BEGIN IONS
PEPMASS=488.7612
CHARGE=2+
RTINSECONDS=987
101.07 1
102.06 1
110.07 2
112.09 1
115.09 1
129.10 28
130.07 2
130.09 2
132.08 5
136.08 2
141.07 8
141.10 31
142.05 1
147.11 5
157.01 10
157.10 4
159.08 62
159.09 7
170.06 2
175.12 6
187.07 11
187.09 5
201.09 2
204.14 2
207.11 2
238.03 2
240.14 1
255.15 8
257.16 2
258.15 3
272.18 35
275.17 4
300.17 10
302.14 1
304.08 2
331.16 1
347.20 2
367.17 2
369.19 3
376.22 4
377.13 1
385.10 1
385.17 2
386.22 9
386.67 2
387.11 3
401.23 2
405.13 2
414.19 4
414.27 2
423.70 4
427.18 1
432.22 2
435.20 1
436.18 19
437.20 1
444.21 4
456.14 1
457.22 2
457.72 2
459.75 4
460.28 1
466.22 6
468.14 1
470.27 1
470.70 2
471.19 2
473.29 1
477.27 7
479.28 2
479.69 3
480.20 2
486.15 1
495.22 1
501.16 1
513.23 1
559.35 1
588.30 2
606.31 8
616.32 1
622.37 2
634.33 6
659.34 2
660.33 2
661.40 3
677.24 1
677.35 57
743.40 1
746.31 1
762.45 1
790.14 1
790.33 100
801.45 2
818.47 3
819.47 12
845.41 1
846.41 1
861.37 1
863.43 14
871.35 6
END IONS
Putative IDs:
* LWAETTQK [99%]
Mods: none
Chemical formula: C44H69N11O14
Intensity explained: 33%
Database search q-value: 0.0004
Precursor neutral mass: 975.508 Da
Residues whose order the peaks leave open: none
Ions assigned: imm(Q) (101.07); imm(E) (102.06); y1-H2O (129.10); y1-NH3 (130.09); y1 (147.11); imm(W) (159.09); y2-H2O (257.16); y2-NH3 (258.15); a2 (272.18); y2 (275.17); b2 (300.17); int(AET) (302.14); int(TTQ) (331.16); y3 (376.22); y7-NH3 2+ (423.70); y7 2+ (432.22); y4 (477.27); y5-H2O (588.30); y5 (606.31); y6-H2O (659.34); y6 (677.35); y7-NH3 (846.41); y7 (863.43)
Probable second peptide in the scan: GVGTTVLAEK/2 at m/z 487.78, with b2 (157.10); y3 (347.20); y4 (460.28); y5 (559.35); y8 (818.47)

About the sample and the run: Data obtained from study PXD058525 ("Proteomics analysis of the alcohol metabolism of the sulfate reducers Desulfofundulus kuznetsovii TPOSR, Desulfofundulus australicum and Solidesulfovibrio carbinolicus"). Sample conditions: material: cells; genotype: wild type; treatment: electron donor: methanol; dose: 20 mM; medium: sulfate basal medium with cobalt and vitamin B12; time: mid-exponential phase. The peptides come from proteins digested with trypsin. The mass spectrometer used was Orbitrap Exploris 480, with HCD as the fragmentation method.